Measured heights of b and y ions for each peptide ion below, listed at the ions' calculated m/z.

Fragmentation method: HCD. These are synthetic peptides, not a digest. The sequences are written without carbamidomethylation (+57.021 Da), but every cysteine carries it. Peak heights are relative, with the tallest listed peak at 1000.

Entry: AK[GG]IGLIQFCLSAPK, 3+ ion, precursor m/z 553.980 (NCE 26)
[
147.113 <40> y1
244.166 <220> y2
314.182 <60> b2
315.203 <130> y3
338.178 <50> y6++
355.732 <90> b6++
402.235 <160> y4
411.713 <200> y7++
419.761 <110> b7++
427.266 <50> b3
475.742 <120> y8++
484.288 <50> b4
493.295 <60> b8++
515.319 <180> y5
532.284 <50> y9++
597.372 <950> b5
617.337 <40> y11++
673.368 <30> b11++
673.879 <40> y12++
675.349 <490> y6
710.456 <480> b6
822.418 <1000> y7
838.515 <210> b7
950.476 <370> y8
985.583 <60> b8
]

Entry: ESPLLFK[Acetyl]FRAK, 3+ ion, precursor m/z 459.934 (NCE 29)
[
147.113 <38> y1
217.082 <64> b2
218.150 <26> y2
261.163 <51> y4++
346.216 <141> y5++
374.251 <51> y3
419.750 <654> y6++
476.292 <1000> y7++
521.319 <333> y4
532.834 <603> y8++
581.361 <731> y9++
624.877 <51> y10++
691.425 <295> y5
838.493 <398> y6
951.577 <231> y7
1064.661 <64> y8
]

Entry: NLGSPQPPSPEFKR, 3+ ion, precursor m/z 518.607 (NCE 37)
[
175.119 <140> y1
228.134 <200> b2
285.156 <60> b3
338.692 <100> y5++
372.188 <70> b4
382.208 <40> y6++
430.735 <130> y7++
450.282 <90> y3
479.261 <800> y8++
579.325 <50> y4
597.299 <20> b6
676.378 <260> y5
763.410 <150> y6
860.462 <500> y7
957.515 <1000> y8
1085.574 <40> y9
]

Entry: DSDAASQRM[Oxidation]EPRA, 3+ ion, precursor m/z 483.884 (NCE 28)
[
203.066 <200> b2
318.093 <130> b3
343.209 <130> y3
388.198 <20> y6++
389.130 <50> b4
452.227 <40> y7++
460.167 <10> b5
495.743 <340> y8++
531.261 <600> y9++
566.780 <640> y10++
624.294 <1000> y11++
667.810 <70> y12++
]

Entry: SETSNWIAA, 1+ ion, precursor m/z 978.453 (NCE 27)
[
318.130 <210> b3
519.205 <240> b5
705.284 <1000> b6
818.368 <380> b7
889.405 <170> b8
]

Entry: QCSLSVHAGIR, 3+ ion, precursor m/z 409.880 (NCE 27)
[
175.119 <130> y1
277.164 <1000> y5++
288.203 <10> y2
289.096 <40> b2
326.698 <210> y6++
345.224 <330> y3
370.214 <950> y7++
416.262 <890> y4
426.756 <330> y8++
470.272 <770> y9++
550.287 <110> y10++
553.320 <630> y5
652.389 <130> y6
739.421 <380> y7
852.505 <20> y8
]

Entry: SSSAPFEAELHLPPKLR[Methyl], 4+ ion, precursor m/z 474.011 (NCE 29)
[
175.071 <210> b2
189.135 <50> y1
262.103 <20> b3
264.187 <10> y4++
302.219 <30> y2
312.713 <330> y5++
329.887 <20> y8+++
333.140 <40> b4
369.255 <40> y6++
396.580 <10> y10+++
430.193 <20> b5
437.785 <80> y7++
488.617 <20> y12+++
494.327 <80> y8++
520.968 <860> y13+++
527.366 <90> y4
544.647 <70> y14+++
558.848 <70> y9++
594.367 <260> y10++
624.419 <1000> y5
658.888 <370> y11++
732.422 <360> y12++
737.503 <150> y6
780.948 <290> y13++
796.409 <10> b15++
816.467 <10> y14++
874.562 <50> y7
987.646 <10> y8
]

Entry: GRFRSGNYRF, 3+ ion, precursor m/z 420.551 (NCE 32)
[
166.086 <222> y1
214.130 <222> b2
259.153 <333> b4++
322.187 <111> y2
361.198 <111> b3
388.202 <500> b7++
450.228 <722> y7++
469.733 <278> b8++
485.251 <333> y3
523.762 <1000> y8++
599.294 <222> y4
656.315 <222> y5
743.347 <167> y6
]

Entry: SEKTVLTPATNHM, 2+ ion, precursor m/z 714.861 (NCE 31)
[
150.058 <20> y1
217.082 <80> b2
287.117 <240> y2
345.177 <200> b3
401.160 <140> y3
446.225 <370> b4
502.208 <110> y4
545.293 <250> b5
573.245 <50> y5
606.824 <320> y11++
658.377 <180> b6
670.298 <1000> y6
759.425 <170> b7
771.345 <550> y7
884.429 <520> y8
983.498 <300> y9
1084.546 <430> y10
1142.605 <40> b11
1212.641 <30> y11
]

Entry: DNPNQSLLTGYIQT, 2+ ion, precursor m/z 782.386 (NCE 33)
[
120.066 <245> y1
230.077 <396> b2
248.124 <1000> y2
327.130 <57> b3
361.208 <245> y3
441.173 <132> b4
569.231 <283> b5
581.293 <38> y5
656.263 <113> b6
682.341 <94> y6
769.348 <245> b7
795.425 <113> y7
882.432 <226> b8
983.479 <94> b9
1040.501 <113> b10
1203.564 <94> b11
]